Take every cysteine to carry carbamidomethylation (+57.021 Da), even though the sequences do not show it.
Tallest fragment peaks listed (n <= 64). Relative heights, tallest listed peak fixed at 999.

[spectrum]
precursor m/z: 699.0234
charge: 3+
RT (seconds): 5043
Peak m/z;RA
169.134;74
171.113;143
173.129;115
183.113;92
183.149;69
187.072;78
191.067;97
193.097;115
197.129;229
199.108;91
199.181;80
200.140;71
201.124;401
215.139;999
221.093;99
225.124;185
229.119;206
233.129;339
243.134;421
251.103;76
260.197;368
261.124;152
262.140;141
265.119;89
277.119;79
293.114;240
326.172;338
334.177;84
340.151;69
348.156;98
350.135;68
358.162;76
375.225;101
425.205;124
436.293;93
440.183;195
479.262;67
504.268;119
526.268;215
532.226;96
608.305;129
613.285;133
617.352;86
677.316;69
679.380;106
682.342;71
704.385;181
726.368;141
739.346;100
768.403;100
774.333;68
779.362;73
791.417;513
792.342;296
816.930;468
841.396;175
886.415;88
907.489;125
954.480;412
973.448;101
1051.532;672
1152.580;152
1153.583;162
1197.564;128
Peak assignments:
262.140 → y2 +DK
425.205 → y3 +Y
613.285 → y5 +ST
726.368 → y6 +L
841.396 → y7 +D
954.480 → y8 +I
1197.564 → y10 +NE
768.403 → y13^2+ +PIK
816.930 → y14^2+ +P
171.113 → b2 +IG
334.177 → b3 +Y
Call: IGYEPPIKNEIDLSTYDK
Posterior probability: 99%
Chemical formula: C95H147N21O32 | Calculated mass: 2094.0521 Da | Error: -1.8 ppm | Matched intensity: 18% | Backbone bonds with an ion: 11 of 17 | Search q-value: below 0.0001 | Protein: Flavodoxin-like domain-containing protein (HMPREF0397_1702, D5RER7) | Protein's organism: Fusobacterium nucleatum | Neutral mass: 2094.048 Da
Likely interfering peptide: EITPYSSLEDIK, charge 2, m/z 697.86; its peaks: b2 243.134, y2 260.197, y3 375.225, y4 504.268, y5 617.352, y6 704.385, y7 791.417, y9 1051.532, y10 1152.580

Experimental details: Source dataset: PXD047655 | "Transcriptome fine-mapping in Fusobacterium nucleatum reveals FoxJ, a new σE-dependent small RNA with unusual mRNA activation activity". Taxonomy: Fusobacterium nucleatum subsp. nucleatum ATCC 23726. The sample: strain: ATCC 23726; material: cells; genome: NZ_CP028109.1. Peptides were generated by digestion with trypsin. Spectra from Orbitrap Fusion, fragmentation method HCD.